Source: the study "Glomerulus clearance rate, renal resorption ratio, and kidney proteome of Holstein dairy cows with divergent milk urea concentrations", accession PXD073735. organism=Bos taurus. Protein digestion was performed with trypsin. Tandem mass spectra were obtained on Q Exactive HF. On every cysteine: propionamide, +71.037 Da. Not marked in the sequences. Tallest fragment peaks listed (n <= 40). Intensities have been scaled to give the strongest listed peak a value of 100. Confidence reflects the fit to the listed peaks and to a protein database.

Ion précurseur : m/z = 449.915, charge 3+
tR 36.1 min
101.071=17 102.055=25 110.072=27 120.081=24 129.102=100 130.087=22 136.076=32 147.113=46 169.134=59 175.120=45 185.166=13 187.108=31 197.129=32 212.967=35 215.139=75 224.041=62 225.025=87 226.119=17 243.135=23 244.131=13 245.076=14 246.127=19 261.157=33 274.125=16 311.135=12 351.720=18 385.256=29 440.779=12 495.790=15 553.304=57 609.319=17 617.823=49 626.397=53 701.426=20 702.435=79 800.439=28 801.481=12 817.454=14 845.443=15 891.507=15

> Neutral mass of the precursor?
M = (m/z − 1.00728) × 3 = 1346.723 Da.

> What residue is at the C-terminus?
Residue: lysine (K).

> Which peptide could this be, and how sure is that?
LEDVYRPTINK (high)

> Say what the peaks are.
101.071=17 [?] 102.055=25 [imm. E] 110.072=27 [?] 120.081=24 [?] 129.102=100 [y1-H2O] 130.087=22 [y1-NH3] 136.076=32 [imm. Y] 147.113=46 [y1] 169.134=59 [?] 175.120=45 [?] 185.166=13 [?] 187.108=31 [?] 197.129=32 [?] 212.967=35 [?] 215.139=75 [a2] 224.041=62 [?] 225.025=87 [?] 226.119=17 [?] 243.135=23 [b2] 244.131=13 [y2-NH3] 245.076=14 [?] 246.127=19 [?] 261.157=33 [y2] 274.125=16 [?] 311.135=12 [?] 351.720=18 [?] 385.256=29 [?] 440.779=12 [?] 495.790=15 [y8++] 553.304=57 [y9++] 609.319=17 [y10-NH3++] 617.823=49 [y10++] 626.397=53 [?] 701.426=20 [?] 702.435=79 [?] 800.439=28 [?] 801.481=12 [?] 817.454=14 [?] 845.443=15 [?] 891.507=15 [y7]

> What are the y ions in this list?
y1, y2, y7, y8, y9 and y10.

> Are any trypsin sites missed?
No missed cleavages.

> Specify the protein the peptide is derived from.
WD repeat-containing protein 91 (WDR91, Q2HJE1), residues 76 to 86.